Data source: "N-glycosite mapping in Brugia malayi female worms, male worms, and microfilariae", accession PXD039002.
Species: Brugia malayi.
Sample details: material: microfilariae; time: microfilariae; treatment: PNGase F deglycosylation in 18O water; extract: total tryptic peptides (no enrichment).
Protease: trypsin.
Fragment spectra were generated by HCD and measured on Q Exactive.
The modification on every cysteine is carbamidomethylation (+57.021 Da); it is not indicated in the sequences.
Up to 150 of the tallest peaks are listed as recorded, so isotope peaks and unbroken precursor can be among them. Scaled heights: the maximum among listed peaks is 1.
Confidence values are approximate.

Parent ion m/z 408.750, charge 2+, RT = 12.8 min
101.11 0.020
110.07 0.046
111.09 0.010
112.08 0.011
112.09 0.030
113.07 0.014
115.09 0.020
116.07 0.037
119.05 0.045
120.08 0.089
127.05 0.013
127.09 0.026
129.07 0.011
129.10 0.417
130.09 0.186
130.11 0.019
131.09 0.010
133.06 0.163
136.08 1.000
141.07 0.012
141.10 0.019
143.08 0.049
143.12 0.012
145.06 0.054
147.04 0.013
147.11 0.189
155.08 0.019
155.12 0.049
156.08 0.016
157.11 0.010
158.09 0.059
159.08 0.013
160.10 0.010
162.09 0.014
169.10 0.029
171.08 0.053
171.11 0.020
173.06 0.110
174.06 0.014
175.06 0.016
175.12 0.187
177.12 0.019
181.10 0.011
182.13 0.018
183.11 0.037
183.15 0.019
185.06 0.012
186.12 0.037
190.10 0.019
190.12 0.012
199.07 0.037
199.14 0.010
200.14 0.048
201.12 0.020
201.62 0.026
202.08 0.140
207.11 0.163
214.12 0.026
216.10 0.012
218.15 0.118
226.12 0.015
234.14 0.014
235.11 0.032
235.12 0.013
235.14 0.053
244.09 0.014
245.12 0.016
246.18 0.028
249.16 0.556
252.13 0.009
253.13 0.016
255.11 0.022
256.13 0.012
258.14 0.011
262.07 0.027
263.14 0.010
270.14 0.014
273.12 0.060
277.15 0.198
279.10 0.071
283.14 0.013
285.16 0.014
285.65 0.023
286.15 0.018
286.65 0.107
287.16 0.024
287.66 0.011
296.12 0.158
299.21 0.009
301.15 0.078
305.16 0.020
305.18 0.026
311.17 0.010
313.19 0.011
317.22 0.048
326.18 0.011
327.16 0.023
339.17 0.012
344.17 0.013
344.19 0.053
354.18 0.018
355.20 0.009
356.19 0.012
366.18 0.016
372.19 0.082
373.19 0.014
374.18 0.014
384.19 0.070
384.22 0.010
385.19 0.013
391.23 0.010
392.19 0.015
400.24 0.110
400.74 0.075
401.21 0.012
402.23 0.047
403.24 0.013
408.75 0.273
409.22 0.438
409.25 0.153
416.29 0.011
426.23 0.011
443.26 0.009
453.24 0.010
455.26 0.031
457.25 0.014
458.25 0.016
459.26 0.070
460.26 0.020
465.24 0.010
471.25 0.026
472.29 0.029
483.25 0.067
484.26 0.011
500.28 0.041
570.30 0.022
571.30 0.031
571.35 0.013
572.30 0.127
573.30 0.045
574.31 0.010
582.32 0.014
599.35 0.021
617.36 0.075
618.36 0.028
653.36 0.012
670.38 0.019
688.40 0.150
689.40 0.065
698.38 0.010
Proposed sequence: KASNVVAK
Confidence: 99%
Modifications: none
Calculated mass: 815.4865 Da
Intensity explained: 29%
Bond coverage: 6 of 7
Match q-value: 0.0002
From protein: Macrophage migration inhibitory factor homolog (Bm1_28435, P91850)
Species: Brugia malayi
Measured neutral mass: 815.485 Da
Residues whose order the peaks leave open: S3-N4
Marked peaks:
m/z 101.11: a1
m/z 129.10: y1-H2O
m/z 130.09: y1-NH3
m/z 130.11: y1-H2O isotope
m/z 131.09: y1-NH3 isotope
m/z 147.11: y1
m/z 182.13: b2-H2O
m/z 183.11: b2-NH3
m/z 200.14: b2
m/z 201.12: y2-NH3
m/z 218.15: y2
m/z 270.14: b3-NH3
m/z 299.21: y3-H2O
m/z 317.22: y3
m/z 384.19: b4-NH3
m/z 385.19: b4-NH3 isotope
m/z 400.24: precursor-NH3++
m/z 400.74: precursor-NH3++ isotope
m/z 401.21: b4
m/z 408.75: precursor++
m/z 409.25: precursor++ isotope
m/z 416.29: y4
m/z 472.29: a5
m/z 483.25: b5-NH3
m/z 484.26: b5-NH3 isotope
m/z 500.28: b5
m/z 571.35: a6
m/z 582.32: b6-NH3
m/z 599.35: b6
m/z 617.36: y6
m/z 618.36: y6 isotope
m/z 653.36: b7-NH3
m/z 670.38: b7
m/z 688.40: y7
m/z 689.40: y7 isotope